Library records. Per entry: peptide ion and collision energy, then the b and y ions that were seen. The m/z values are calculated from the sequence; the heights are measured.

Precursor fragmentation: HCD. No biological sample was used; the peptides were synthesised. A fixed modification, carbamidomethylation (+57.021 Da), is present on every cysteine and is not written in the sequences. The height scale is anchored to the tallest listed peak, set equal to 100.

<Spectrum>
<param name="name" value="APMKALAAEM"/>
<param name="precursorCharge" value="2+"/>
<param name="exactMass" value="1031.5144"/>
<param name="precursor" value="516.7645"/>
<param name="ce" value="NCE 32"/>
<mz>150.058 169.097 279.101 300.138 306.681 342.199 350.138 377.718 421.175 428.233 442.239 481.246 499.270 534.259 612.354 683.391 733.391 754.428 864.432 883.471 961.485</mz>
<abundance>100 14 9 3 2 6 2 4 1 16 4 19 16 1 27 51 7 52 11 28 3</abundance>
<ann>"y1" "b2" "y2" "b3" "b6^2+" "b7^2+" "y3" "b8^2+" "y4" "b4" "b9^2+" "y9^2+" "b5" "y5" "b6" "b7" "y7" "b8" "y8" "b9" "y9"</ann>
</Spectrum>

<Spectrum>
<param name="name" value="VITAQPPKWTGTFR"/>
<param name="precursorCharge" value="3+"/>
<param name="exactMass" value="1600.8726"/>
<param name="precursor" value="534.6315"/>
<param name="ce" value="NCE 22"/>
<mz>175.119 213.160 314.207 322.187 384.195 385.245 448.243 480.257 496.769 513.303 545.296 581.304 609.325 644.844 695.367 751.909 767.383 895.478 992.531 1089.584</mz>
<abundance>1 14 1 1 1 1 1 1 1 1 13 1 2 5 100 7 1 1 1 1</abundance>
<ann>"y1" "b2" "b3" "y2" "y6^2+" "b4" "y7^2+" "y4" "y8^2+" "b5" "y9^2+" "y5" "y10^2+" "y11^2+" "y12^2+" "y13^2+" "y6" "y7" "y8" "y9"</ann>
</Spectrum>

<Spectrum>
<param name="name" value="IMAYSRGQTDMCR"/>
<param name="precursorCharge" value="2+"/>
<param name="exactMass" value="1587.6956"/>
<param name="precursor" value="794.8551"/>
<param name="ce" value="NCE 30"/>
<mz>175.119 245.132 316.169 466.190 722.365 867.345 1123.520</mz>
<abundance>33 23 9 91 7 24 100</abundance>
<ann>"y1" "b2" "b3" "y3" "b6" "y7" "b10"</ann>
</Spectrum>

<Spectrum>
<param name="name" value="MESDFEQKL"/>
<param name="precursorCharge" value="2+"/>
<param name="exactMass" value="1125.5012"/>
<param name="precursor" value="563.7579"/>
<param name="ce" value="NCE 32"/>
<mz>132.102 260.197 261.090 348.122 388.255 517.298 664.366 779.393 866.425 995.468</mz>
<abundance>9 42 76 9 15 12 25 17 100 42</abundance>
<ann>"y1" "y2" "b2" "b3" "y3" "y4" "y5" "y6" "y7" "y8"</ann>
</Spectrum>

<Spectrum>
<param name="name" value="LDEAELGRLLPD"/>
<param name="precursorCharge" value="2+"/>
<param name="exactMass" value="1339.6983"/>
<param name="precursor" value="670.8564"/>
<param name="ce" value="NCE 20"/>
<mz>229.118 231.098 344.182 358.161 429.198 442.727 457.266 499.269 555.811 556.801 558.241 604.338 613.367 671.325 728.346 783.472 884.447 912.515 983.552 997.531 1110.615 1112.595 1227.622</mz>
<abundance>3 100 4 2 2 3 1 10 8 1 3 2 1 16 1 4 2 3 2 8 57 1 1</abundance>
<ann>"b2" "y2" "y3" "b3" "b4" "b8^2+" "y4" "b9^2+" "b10^2+" "y10^2+" "b5" "b11^2+" "y5" "b6" "b7" "y7" "b8" "y8" "y9" "b9" "b10" "y10" "y11"</ann>
</Spectrum>

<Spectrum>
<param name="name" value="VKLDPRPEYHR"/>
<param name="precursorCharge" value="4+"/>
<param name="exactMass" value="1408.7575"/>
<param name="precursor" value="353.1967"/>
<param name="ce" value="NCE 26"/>
<mz>156.593 175.119 228.171 238.124 312.178 318.835 341.255 351.172 429.222 456.282 468.269 475.241 477.749 535.262 591.804 604.284 701.337</mz>
<abundance>2 6 4 7 9 100 1 9 6 18 1 5 17 1 1 2 2</abundance>
<ann>"y2^2+" "y1" "b2" "y3^2+" "y2" "y7^3+" "b3" "y5^2+" "y6^2+" "b4" "b8^2+" "y3" "y7^2+" "y8^2+" "y9^2+" "y4" "y5"</ann>
</Spectrum>

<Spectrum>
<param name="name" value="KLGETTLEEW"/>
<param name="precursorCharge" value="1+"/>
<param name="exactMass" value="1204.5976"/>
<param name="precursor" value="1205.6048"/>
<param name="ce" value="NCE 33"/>
<mz>205.097 242.186 299.208 334.140 428.250 463.182 529.298 576.266 630.346 743.430 778.362 872.472 964.426 1001.515</mz>
<abundance>14 16 10 8 49 6 45 4 60 88 4 100 4 87</abundance>
<ann>"y1" "b2" "b3" "y2" "b4" "y3" "b5" "y4" "b6" "b7" "y6" "b8" "y8" "b9"</ann>
</Spectrum>

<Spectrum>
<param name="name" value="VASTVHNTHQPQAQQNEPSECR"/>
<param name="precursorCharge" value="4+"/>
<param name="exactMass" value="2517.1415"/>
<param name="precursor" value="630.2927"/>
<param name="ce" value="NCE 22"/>
<mz>171.113 175.119 276.116 324.642 335.150 389.163 434.218 446.185 457.897 458.261 464.192 474.238 500.583 510.214 538.268 543.269 551.224 570.253 574.243 581.284 603.936 624.298 648.277 650.823 686.342 722.318 750.371 777.320 783.353 814.400 871.422 891.362 935.943 947.469 1019.421 1075.528</mz>
<abundance>4 1 1 38 3 1 1 1 1 1 2 1 8 2 5 8 6 1 1 20 1 68 100 7 9 1 24 7 1 23 15 5 18 1 1 1</abundance>
<ann>"b2" "y1" "y4^2+" "y5^2+" "y2" "y6^2+" "b12^3+" "y7^2+" "b13^3+" "b5" "y3" "b9^2+" "b14^3+" "y8^2+" "b10^2+" "b15^3+" "y4" "y14^3+" "y9^2+" "b16^3+" "y15^3+" "b17^3+" "y5" "b12^2+" "b13^2+" "y12^2+" "b14^2+" "y6" "y20^3+" "b15^2+" "b16^2+" "y7" "b17^2+" "b9" "y8" "b10"</ann>
</Spectrum>

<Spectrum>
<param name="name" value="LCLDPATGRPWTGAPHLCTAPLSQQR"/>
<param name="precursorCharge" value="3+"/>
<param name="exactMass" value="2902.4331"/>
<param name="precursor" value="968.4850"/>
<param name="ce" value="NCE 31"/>
<mz>175.119 274.122 303.178 364.706 387.206 431.236 502.233 518.268 599.286 631.352 634.316 655.835 670.323 704.362 713.351 728.405 739.880 748.869 768.391 771.371 797.396 799.442 818.915 828.392 865.925 900.490 922.467 960.481 984.493 1002.483 1053.006 1060.520 1067.042 1088.525 1117.566 1153.085 1173.604 1193.593 1201.611 1259.124 1310.663 1315.667 1395.682 1407.716 1425.694 1496.731 1535.775</mz>
<abundance>12 100 2 2 11 3 28 7 2 3 1 11 3 50 2 62 4 6 4 2 3 24 3 2 28 33 12 9 6 7 3 65 8 5 8 6 38 10 100 19 8 18 2 9 3 20 1</abundance>
<ann>"y1" "b2" "y2" "y6^2+" "b3" "y3" "b4" "y4" "b5" "y5" "b11^2+" "y11^2+" "b6" "y12^2+" "b13^2+" "y6" "y13^2+" "b14^2+" "y14^2+" "b7" "b15^2+" "y7" "y15^2+" "b8" "b16^2+" "y8" "b17^2+" "y17^2+" "b9" "b18^2+" "b19^2+" "y9" "y19^2+" "b20^2+" "y20^2+" "y21^2+" "y10" "b22^2+" "y22^2+" "y23^2+" "y11" "y24^2+" "y25^2+" "y12" "b13" "b14" "y14"</ann>
</Spectrum>

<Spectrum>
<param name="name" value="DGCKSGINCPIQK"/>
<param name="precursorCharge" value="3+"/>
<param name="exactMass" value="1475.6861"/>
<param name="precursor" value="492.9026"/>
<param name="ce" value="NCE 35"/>
<mz>147.113 173.056 243.158 275.171 323.173 333.086 380.195 388.255 416.685 461.181 485.308 496.700 572.811 605.235 645.339 718.319 759.382 832.362 1016.519</mz>
<abundance>100 10 9 30 6 10 3 15 5 3 85 7 4 38 21 16 31 6 3</abundance>
<ann>"y1" "b2" "y4^2+" "y2" "y5^2+" "b3" "y6^2+" "y3" "b8^2+" "b4" "y4" "b9^2+" "y10^2+" "b6" "y5" "b7" "y6" "b8" "y9"</ann>
</Spectrum>

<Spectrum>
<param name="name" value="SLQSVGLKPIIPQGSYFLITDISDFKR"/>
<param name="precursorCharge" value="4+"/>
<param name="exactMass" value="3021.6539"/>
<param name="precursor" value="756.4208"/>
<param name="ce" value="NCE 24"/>
<mz>175.119 201.123 225.645 303.214 326.674 329.182 383.216 407.245 416.214 440.730 450.282 452.250 455.771 491.254 512.313 515.282 547.796 565.309 568.856 572.304 597.309 604.338 617.382 629.660 652.341 667.354 677.872 685.388 709.922 737.400 759.404 765.425 780.098 802.920 813.483 817.793 831.430 836.800 869.823 880.452 895.460 898.834 910.536 941.520 943.986 965.046 981.500 1000.528 1023.620 1057.070 1094.584 1105.596 1136.704 1169.644 1207.668 1354.737 1517.800 1661.853 1886.965</mz>
<abundance>2 11 1 1 1 7 2 1 4 1 2 1 2 3 3 4 2 1 2 1 1 1 1 100 4 4 2 5 1 2 1 3 4 1 1 1 10 20 5 3 3 15 1 8 56 1 6 2 9 1 2 8 15 1 1 1 1 1 1</abundance>
<ann>"y1" "b2" "y3^2+" "y2" "y5^2+" "b3" "y6^2+" "b8^2+" "b4" "y7^2+" "y3" "y11^3+" "b9^2+" "y8^2+" "b10^2+" "b5" "y9^2+" "y4" "b11^2+" "b6" "y15^3+" "y10^2+" "b12^2+" "y16^3+" "y5" "y17^3+" "y11^2+" "b7" "b14^2+" "y19^3+" "y12^2+" "y6" "y20^3+" "y13^2+" "b8" "y21^3+" "y14^2+" "y22^3+" "y23^3+" "y7" "y15^2+" "y24^3+" "b9" "y25^3+" "y16^2+" "b18^2+" "y8" "y17^2+" "b10" "y18^2+" "y9" "y19^2+" "b11" "y20^2+" "y10" "y11" "y12" "y14" "y16"</ann>
</Spectrum>

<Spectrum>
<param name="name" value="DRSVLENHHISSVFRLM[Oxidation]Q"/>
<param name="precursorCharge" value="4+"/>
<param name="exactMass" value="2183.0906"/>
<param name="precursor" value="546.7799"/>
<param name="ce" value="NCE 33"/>
<mz>147.076 180.087 272.135 294.112 355.686 359.167 363.513 401.207 405.221 407.196 430.218 458.236 459.229 476.236 492.251 492.253 541.274 544.765 563.297 571.320 576.295 593.308 601.307 617.324 631.003 644.823 680.014 685.854 688.339 700.362 710.365 737.873 742.875 807.396 809.434 814.405 896.466 951.464 983.498 1088.523</mz>
<abundance>63 1 3 9 3 6 4 3 3 6 31 33 18 20 1 1 3 100 17 16 2 41 35 2 21 15 35 1 21 12 51 3 2 2 6 11 7 28 4 1</abundance>
<ann>"y1" "b3^2+" "b2" "y2" "y5^2+" "b3" "b9^3+" "b10^3+" "y6^2+" "y3" "b11^3+" "b4" "b12^3+" "b8^2+" "b13^3+" "y8^2+" "b14^3+" "b9^2+" "y4" "b5" "y14^3+" "b15^3+" "b10^2+" "y10^2+" "b16^3+" "b11^2+" "b17^3+" "y11^2+" "b12^2+" "b6" "y5" "b13^2+" "y12^2+" "y13^2+" "y6" "b7" "y7" "b8" "y8" "b9"</ann>
</Spectrum>

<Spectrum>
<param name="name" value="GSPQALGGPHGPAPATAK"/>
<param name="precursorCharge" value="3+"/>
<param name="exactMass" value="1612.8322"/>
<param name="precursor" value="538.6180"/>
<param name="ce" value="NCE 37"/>
<mz>145.061 147.113 218.150 242.114 319.198 370.172 441.209 451.728 480.238 487.287 502.270 530.780 554.293 564.283 587.322 622.841 648.328 655.377 668.336 712.399 849.458 946.510 1003.532 1060.553 1173.637 1244.675</mz>
<abundance>10 100 53 40 20 21 22 19 17 66 12 29 10 38 25 22 17 31 10 61 14 9 8 31 8 9</abundance>
<ann>"b2" "y1" "y2" "b3" "y3" "b4" "b5" "b10^2+" "b11^2+" "y5" "y11^2+" "y12^2+" "b6" "b13^2+" "y13^2+" "y14^2+" "b15^2+" "y7" "b8" "y8" "y9" "y10" "y11" "y12" "y13" "y14"</ann>
</Spectrum>

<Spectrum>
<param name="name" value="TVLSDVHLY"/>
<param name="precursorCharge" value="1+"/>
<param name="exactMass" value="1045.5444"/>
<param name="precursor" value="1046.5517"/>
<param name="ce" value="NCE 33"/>
<mz>201.123 295.165 314.207 401.239 432.224 516.266 531.293 615.335 646.320 733.352 752.394 846.436 865.478 945.504</mz>
<abundance>20 8 11 3 88 36 20 25 7 10 100 10 48 1</abundance>
<ann>"b2" "y2" "b3" "b4" "y3" "b5" "y4" "b6" "y5" "y6" "b7" "y7" "b8" "y8"</ann>
</Spectrum>